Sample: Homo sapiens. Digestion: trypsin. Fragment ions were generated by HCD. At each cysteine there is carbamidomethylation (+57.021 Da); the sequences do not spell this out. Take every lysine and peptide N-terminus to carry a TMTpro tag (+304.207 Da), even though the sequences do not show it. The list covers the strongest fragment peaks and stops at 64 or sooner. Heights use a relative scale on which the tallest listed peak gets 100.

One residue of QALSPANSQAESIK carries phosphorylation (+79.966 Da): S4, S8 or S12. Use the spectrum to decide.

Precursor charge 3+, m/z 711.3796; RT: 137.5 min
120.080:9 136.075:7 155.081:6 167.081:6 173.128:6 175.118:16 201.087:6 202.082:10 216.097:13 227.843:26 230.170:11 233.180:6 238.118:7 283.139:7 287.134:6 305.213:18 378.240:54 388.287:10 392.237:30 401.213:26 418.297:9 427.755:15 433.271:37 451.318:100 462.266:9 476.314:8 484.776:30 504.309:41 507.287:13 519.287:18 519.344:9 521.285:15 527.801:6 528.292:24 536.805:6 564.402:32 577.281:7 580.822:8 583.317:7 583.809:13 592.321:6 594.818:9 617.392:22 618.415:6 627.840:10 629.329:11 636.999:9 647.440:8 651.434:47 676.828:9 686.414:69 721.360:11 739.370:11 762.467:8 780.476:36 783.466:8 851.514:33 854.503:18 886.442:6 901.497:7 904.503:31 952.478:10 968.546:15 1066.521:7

S4 is the site: QALS(ph)PANSQAESIK. Ion(s) b6 at 952.478 and b7 at 1066.521: match for S4, no match for S8. Ion evidence (y3 at 651.434, y4 at 780.476 and y5 at 851.514) fits S4, not S12.

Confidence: high
Peak annotations:
- 451.318: y1
- 686.414: b4-H3PO4
- 651.434: y3
- 504.309: b2
- 433.271: b1
- 780.476: y4
- 851.514: y5
- 564.402: y2
- 617.392: b3
- 854.503: b6-H3PO4
- 305.213: tag ion
- 968.546: b7-H3PO4
- 216.097: int(SQ)
- 202.082: int(NS)
- 952.478: b6
- 762.467: y4-H2O
- 783.466: b5-H3PO4
- 476.314: a2
- 283.139: int(PAN)
- 1066.521: b7
- 287.134: int(SQA)
- 201.087: int(AE)